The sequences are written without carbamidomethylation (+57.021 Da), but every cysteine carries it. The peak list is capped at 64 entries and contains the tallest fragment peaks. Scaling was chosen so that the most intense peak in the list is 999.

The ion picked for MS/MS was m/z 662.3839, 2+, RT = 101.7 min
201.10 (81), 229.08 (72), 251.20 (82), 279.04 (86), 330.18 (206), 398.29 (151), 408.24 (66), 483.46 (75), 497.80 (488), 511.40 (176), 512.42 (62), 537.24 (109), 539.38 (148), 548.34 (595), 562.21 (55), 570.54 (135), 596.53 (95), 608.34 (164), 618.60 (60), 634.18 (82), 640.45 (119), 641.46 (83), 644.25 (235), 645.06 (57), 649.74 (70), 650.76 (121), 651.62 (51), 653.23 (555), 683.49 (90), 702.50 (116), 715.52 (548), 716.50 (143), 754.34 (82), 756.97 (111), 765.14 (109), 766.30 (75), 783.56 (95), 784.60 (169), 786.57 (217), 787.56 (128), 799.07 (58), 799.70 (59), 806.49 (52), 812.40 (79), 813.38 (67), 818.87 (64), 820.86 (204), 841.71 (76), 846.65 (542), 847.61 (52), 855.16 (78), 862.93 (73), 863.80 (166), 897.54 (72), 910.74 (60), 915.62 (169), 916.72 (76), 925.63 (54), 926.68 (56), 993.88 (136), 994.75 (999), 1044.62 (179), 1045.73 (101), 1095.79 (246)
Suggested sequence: DITPITLSTLNK[Label:13C(6)15N(2)] (tentative); alternatively DITPITLSTINK[Label:13C(6)15N(2)] (tentative)
These differ only by I and L, which have the same mass.
Assigned peaks for the leading candidate:
y_9 994.75
y_10^2 548.34
p-H2O^2 653.23
y_9^2 497.80
y_10 1095.79
b_3 330.18
y_7 784.60
y_5 570.54
y_6 683.49
y_2-H2O 251.20
a_2 201.10
b_8 841.71
y_4 483.46
y_8 897.54
b_9-NH3 925.63

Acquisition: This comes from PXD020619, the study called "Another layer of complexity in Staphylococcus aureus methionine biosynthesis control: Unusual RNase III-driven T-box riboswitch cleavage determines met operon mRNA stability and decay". Sample: Staphylococcus aureus subsp. aureus str. Newman. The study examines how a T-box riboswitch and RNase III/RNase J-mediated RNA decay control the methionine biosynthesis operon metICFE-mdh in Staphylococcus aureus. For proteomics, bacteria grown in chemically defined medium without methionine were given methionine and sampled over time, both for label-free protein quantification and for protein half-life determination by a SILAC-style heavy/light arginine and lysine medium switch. Cleaved with trypsin. Fragmentation by CID. Fragment tolerance: 0.5 m/z.